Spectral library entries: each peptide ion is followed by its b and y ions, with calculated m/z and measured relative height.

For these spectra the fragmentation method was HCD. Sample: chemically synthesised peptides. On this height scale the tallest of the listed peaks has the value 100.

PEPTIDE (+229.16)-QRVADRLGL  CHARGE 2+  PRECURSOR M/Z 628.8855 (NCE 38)
132.1019  9% (y1)
189.1234  14% (y2)
302.2074  5% (y3)
358.2288  14% (b1)
400.2348  42% (b5 2+)
450.2747  6% (y8 2+)
458.3085  100% (y4)
478.2854  49% (b6 2+)
514.3299  17% (b2)
534.8274  5% (b7 2+)
563.3381  35% (b8 2+)
573.3355  12% (y5)
644.3726  11% (y6)
684.4354  5% (b4)
743.4410  20% (y7)
799.4623  80% (b5)

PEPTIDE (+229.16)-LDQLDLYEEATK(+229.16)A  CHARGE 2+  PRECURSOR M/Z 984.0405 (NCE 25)
343.2543  17% (b1)
447.3128  15% (y2)
458.2812  59% (b2)
548.3605  11% (y3)
586.3398  12% (b3)
619.3976  16% (y4)
699.4238  18% (b4)
748.4402  17% (y5)
814.4508  65% (b5)
877.4828  17% (y6)
927.5349  17% (b6)
939.5167  100% (b12 2+)
1040.5461  19% (y7)
1090.5981  12% (b7)
1153.6302  47% (y8)
1219.6407  9% (b8)
1268.6571  12% (y9)
1348.6833  12% (b9)
1381.7412  4% (y10)
1419.7205  6% (b10)
1509.7998  25% (y11)
1520.7682  4% (b11)
1624.8268  5% (y12)

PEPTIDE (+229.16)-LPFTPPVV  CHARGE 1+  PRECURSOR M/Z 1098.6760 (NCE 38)
217.1547  3% (y2)
314.2074  26% (y3)
343.2543  100% (b1)
411.2602  89% (y4)
440.3070  13% (b2)
512.3079  2% (y5)
587.3754  36% (b3)
688.4232  23% (b4)

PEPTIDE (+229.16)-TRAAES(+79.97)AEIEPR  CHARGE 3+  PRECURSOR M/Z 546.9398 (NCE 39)
175.1190  37% (y1)
244.1631  5% (b2 2+)
272.1717  100% (y2)
279.6817  1% (b3 2+)
315.2003  3% (b4 2+)
331.2179  2% (b1)
379.7216  13% (b5 2+)
401.2143  5% (y3)
563.2606  5% (b8 2+)
643.3409  7% (y5)
714.3781  6% (y6)
758.4358  1% (b5)